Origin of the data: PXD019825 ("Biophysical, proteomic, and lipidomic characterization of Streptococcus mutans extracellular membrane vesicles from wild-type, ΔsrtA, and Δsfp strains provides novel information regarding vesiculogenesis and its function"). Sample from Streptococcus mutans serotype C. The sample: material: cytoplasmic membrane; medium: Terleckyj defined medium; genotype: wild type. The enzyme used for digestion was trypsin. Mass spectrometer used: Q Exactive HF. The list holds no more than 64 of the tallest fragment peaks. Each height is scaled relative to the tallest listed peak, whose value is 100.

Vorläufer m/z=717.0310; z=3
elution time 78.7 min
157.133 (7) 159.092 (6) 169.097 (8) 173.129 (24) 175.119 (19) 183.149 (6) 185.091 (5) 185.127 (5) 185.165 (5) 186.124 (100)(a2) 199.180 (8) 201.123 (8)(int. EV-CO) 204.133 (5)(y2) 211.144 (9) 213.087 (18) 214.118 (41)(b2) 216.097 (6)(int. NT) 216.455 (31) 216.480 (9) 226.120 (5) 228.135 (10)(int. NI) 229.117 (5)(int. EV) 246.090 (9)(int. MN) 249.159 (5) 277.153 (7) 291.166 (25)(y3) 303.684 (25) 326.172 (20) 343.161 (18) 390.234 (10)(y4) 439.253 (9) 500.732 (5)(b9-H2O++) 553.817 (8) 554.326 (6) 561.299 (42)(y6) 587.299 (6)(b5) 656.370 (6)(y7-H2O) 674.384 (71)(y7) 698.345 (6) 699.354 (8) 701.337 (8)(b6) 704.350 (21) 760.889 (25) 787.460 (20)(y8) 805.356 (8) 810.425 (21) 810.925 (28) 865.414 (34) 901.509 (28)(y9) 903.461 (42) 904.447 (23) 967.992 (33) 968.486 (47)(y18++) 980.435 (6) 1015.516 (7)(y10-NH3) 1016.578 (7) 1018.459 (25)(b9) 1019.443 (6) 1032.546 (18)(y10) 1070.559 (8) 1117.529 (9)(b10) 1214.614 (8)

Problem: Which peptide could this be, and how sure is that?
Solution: NVNKMNTSEVMNIIGNVSGK - high